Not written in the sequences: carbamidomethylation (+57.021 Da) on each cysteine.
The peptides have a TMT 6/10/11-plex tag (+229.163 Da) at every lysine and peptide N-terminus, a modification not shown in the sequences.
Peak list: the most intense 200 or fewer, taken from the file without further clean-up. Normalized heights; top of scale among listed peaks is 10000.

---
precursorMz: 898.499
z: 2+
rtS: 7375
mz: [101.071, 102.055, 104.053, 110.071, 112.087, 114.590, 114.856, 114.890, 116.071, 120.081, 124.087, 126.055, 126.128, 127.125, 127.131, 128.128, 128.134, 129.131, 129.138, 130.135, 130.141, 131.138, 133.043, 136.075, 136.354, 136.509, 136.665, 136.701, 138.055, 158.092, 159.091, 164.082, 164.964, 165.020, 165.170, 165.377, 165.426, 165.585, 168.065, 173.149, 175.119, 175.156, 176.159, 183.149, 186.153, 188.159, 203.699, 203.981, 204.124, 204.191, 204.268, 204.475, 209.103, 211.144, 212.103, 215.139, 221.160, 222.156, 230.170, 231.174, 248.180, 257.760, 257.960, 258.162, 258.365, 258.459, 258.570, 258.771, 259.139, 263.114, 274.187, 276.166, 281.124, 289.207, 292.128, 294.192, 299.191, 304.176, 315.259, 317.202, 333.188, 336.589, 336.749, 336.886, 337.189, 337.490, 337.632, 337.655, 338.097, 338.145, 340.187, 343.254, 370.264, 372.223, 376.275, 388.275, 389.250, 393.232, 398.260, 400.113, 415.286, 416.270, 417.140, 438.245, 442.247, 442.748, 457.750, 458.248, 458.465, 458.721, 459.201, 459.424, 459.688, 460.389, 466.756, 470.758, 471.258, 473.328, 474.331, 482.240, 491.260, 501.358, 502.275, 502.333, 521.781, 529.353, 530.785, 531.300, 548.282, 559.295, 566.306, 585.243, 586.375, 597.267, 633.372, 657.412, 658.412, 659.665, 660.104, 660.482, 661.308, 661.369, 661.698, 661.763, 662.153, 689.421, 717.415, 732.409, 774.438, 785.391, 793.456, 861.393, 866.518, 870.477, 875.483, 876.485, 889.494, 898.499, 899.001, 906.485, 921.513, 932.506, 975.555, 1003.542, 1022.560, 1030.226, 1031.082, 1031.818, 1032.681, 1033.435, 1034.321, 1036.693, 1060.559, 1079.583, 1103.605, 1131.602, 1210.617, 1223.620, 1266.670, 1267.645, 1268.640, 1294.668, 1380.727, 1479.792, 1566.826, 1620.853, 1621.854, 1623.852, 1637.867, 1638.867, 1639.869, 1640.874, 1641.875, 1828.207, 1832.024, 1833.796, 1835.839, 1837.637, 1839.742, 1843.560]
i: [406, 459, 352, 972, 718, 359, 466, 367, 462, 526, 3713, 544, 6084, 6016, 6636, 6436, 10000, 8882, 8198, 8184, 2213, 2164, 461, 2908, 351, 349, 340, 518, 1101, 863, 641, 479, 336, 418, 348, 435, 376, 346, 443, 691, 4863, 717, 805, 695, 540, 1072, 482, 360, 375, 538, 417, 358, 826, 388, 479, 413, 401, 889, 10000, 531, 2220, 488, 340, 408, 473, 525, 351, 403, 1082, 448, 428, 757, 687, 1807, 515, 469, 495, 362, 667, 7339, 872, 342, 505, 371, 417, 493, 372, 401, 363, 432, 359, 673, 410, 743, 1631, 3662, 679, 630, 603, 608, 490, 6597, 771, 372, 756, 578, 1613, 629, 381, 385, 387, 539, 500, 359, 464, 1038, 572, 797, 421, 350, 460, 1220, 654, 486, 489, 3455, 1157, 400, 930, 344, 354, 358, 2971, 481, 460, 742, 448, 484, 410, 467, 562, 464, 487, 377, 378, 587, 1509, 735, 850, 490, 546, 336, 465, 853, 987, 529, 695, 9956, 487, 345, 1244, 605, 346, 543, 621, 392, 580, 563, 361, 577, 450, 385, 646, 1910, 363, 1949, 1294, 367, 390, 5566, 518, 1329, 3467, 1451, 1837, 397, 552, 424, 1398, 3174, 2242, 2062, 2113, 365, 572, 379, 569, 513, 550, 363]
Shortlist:
* SVIGMGTGAGAYILTR (prob. 0.99)
Mods: only the fixed ones
Molecular formula: C76[13C]4H135N20[15N]O23S
Bond coverage: 15 of 15
From protein: Protein NDRG1 (Ndrg1, Q62433)
Taxon: Mus musculus
Precursor neutral mass: 1794.983 Da
Stretches of unproven order: none
Marked peaks: 128.134 tag reporter | 230.170 tag ion | 898.499 prec++ | 129.131 tag reporter | 129.138 tag reporter | 130.135 tag reporter | 317.202 b1 | 127.131 tag reporter | 416.270 b2 | 128.128 tag reporter | 126.128 tag reporter | 127.125 tag reporter | 1267.645 y13 | 175.119 y1 | 388.275 a2 | 1380.727 y14 | 529.353 b3 | 586.375 b4 | 136.075 imm. Y | 130.141 tag reporter | 131.138 tag reporter | 1131.602 b11 | 1079.583 y11 | 289.207 a1 | 717.415 b5 | 1479.792 y15 | 1294.668 b12 | 1210.617 y12 | 921.513 y9 | 501.358 a3 | 259.139 y2-NH3 | 875.483 b7 | 158.092 y1-NH3 | 774.438 b6 | 276.166 y2 | 372.223 y3-NH3 | 112.087 imm. R-NH3 | 889.494 prec-H2O++ | 389.250 y3 | 1060.559 b10 | 1022.560 y10 | 932.506 b8 | 398.260 b2-H2O | 689.421 a5 | 793.456 y7 | 1003.542 b9 | 231.174 tag ion M+1 | 876.485 b7 M+1 | 1268.640 y13 M+1 | 292.128 internal GAY | 899.001 prec++ M+1 | 502.333 y4 | 215.139 internal LT | 1266.670 a12 | 1103.605 a11 | 104.053 imm. M

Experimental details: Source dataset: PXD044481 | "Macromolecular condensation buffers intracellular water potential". The origin of the sample is Mus musculus. Primary mouse lung fibroblasts were adapted for two weeks to different temperatures and medium osmolarities to study proteome and phosphoproteome adaptation to changes in water potential. Ten samples (five conditions in duplicate) were TMT-labelled, pooled and fractionated. Conditions of this sample: material: primary lung fibroblasts; tmt channels: control, hypoosmotic, hyperosmotic, low temperature, high temperature (duplicates) mixed in one run. Digest: trypsin. Spectra from Q Exactive, fragmentation method HCD.